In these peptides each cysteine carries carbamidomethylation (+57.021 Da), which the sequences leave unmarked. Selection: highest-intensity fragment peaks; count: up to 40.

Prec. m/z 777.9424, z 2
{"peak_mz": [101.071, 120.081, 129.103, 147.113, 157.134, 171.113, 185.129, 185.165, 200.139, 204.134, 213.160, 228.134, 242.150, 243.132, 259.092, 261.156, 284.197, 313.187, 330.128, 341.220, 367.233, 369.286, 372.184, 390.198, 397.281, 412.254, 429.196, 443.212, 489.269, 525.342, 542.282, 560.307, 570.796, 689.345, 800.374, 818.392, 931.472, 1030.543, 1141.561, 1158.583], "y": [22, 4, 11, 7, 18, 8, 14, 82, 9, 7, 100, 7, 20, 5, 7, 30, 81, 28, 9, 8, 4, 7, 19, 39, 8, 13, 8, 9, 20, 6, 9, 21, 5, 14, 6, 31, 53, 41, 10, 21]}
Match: LVALQVIEEAVEGGK - 99%
Calculated monoisotopic mass: 1553.8665 Da
Precursor error: +2.4 ppm
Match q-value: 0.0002
Source protein: HEAT repeat domain-containing protein (TPE_2203, S5ZPW6)
Protein positions: 53-67
Residues the ladder does not order: L1-V2
Fragment assignments:
b2: 213.160
a2: 185.165
b3: 284.197
y9: 931.472
y10: 1030.543
y4: 390.198
y8: 818.392
y3: 261.156
ALQ internal: 313.187
Imm-Q: 101.071
y6: 560.307
LQ internal: 242.150
y5: 489.269
y4-H2O: 372.184
AL-CO internal: 157.134
AL internal: 185.129
y7: 689.345
VALQ internal: 412.254
y1-H2O: 129.103
EEA internal: 330.128
QV-CO internal: 200.139
IEEA internal: 443.212
EEAV internal: 429.196
VA internal: 171.113
b4: 397.281
LQV internal: 341.220
y2: 204.134
EE internal: 259.092
a4: 369.286
QV internal: 228.134
y1: 147.113
y8-H2O: 800.374
b5: 525.342
IE internal: 243.132
y11-H2O++: 570.796

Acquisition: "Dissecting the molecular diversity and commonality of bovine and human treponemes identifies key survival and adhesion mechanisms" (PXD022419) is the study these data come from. Sample details: organism: Treponema pedis; material: cell pellet. Cleaved with trypsin. Spectra from Q Exactive.